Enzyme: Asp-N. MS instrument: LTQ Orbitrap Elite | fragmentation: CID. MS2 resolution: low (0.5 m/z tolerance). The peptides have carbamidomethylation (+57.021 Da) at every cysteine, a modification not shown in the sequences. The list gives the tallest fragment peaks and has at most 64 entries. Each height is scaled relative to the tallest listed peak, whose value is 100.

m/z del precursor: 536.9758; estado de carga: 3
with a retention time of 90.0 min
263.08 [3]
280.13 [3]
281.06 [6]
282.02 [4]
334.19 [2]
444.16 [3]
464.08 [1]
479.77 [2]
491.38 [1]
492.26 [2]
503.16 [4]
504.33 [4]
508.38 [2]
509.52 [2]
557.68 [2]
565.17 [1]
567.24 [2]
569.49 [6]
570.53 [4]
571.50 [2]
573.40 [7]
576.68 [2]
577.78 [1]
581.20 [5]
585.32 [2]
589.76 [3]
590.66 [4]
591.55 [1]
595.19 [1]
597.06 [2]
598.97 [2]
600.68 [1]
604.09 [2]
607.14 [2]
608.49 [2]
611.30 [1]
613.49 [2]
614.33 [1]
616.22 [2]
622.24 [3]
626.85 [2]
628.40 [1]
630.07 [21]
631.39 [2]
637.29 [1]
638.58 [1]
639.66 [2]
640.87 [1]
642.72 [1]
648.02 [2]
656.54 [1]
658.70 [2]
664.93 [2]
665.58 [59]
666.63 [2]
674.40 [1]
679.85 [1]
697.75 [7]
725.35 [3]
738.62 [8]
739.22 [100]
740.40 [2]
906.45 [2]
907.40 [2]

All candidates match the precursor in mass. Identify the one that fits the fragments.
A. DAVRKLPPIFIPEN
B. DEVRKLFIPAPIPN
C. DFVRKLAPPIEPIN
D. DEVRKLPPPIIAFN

DEVRKLPPPIIAFN, labeled D. b and y ions that find a matching peak: 4 for A, 4 for B, 6 for C and 9 for D.

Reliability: almost certain
Peak assignments: 263.08 = y2-NH3, 280.13 = y2, 573.40 = b10²⁺, 630.07 = b11²⁺, 665.58 = b12²⁺, 738.62 = y13-H2O²⁺, 739.22 = b13²⁺